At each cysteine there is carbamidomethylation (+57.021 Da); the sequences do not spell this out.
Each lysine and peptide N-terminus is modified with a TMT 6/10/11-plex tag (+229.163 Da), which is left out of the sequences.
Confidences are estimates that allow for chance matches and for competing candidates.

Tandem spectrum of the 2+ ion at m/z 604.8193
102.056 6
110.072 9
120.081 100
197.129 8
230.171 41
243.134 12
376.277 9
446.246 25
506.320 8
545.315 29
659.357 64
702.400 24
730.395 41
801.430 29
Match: ESVNAAFEL (99%)
Chemical formula: C51[13C]4H86N11[15N]O18 | Monoisotopic mass: 1207.6288 Da | Cleavages seen: 5 of 8 | Protein: Enoyl-CoA hydratase, mitochondrial (echs1, Q7ZZ04) | Residues: 243-251 | Protein's organism: Danio rerio | Cleavage: one end was not made by the enzyme | Order taken from the database: E1-S2, F7-L9
Peak identities: 102.06 immonium E | 120.08 immonium F | 230.17 whole tag | 243.13 y2-H2O | 446.25 b2 | 545.32 b3 | 659.36 b4 | 702.40 a5 | 730.40 b5 | 801.43 b6

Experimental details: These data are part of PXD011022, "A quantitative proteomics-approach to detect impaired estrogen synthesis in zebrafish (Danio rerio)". Sample from Danio rerio. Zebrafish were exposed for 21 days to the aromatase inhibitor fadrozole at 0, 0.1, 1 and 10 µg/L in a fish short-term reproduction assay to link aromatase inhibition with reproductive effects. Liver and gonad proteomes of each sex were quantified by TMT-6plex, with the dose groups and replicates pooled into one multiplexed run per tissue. Sample details: material: liver; time: 21 days exposure. Enzyme used for proteolysis: trypsin. The spectra were recorded on Q Exactive.